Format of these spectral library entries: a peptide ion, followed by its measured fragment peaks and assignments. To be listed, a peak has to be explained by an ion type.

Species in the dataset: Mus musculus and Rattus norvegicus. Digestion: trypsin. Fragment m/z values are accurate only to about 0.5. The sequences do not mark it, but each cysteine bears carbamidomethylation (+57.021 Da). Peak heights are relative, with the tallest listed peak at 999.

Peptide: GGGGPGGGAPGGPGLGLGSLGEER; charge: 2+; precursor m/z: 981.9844
```text
479.3	53 = b(8)-H2O
490.2	44 = y(4)
550.2	334 = b(9)-H2O
568.3	26 = b(9)
603.3	33 = y(5)
690.5	34 = y(6)
704.4	27 = b(11)-H2O
722.5	24 = b(11)
747.4	157 = y(7)
761.3	76 = b(12)-H2O
779.4	36 = b(12)
860.5	61 = y(8)
868.0	167 = y(20)++
896.5	38 = y(21)++
915.5	30 = b(14)-H2O
917.5	255 = y(9)
1028.6	86 = b(15)-H2O
1030.6	55 = y(10)
1046.6	74 = b(15)
1087.6	36 = y(11)
1184.7	229 = y(12)
1198.7	54 = b(17)-H2O
1216.6	57 = b(17)
1241.7	98 = y(13)
1273.7	26 = b(18)
1298.7	58 = y(14)
1377.7	51 = y(15)-H2O
1395.8	999 = y(15)
1455.8	27 = b(20)-H2O
1466.8	63 = y(16)
1473.8	38 = b(20)
1523.8	51 = y(17)
1580.9	36 = y(18)
```
Chance of being right: 0.99

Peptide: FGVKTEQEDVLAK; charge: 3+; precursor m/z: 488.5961
```text
545.4	233 = y(5)
558.6	85 = b(10)-H2O++
580.9	330 = y(10)++
630.5	662 = y(11)++
659.0	999 = y(12)++
662.5	116 = b(6)
674.4	188 = y(6)
772.5	119 = b(7)-H2O
```
Chance of being right: 0.99

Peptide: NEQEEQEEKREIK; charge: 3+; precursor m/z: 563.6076
```text
260.2	96 = y(2)
466.4	68 = y(7)++
499.9	76 = b(8)-H2O++
525.9	93 = y(12)+++
595.1	178 = y(9)++
650.5	296 = y(10)-H2O++ or b(10)++
659.6	579 = y(10)++
723.5	999 = y(11)++
772.2	70 = b(12)++
788.1	203 = y(12)++
```
Chance of being right: 0.99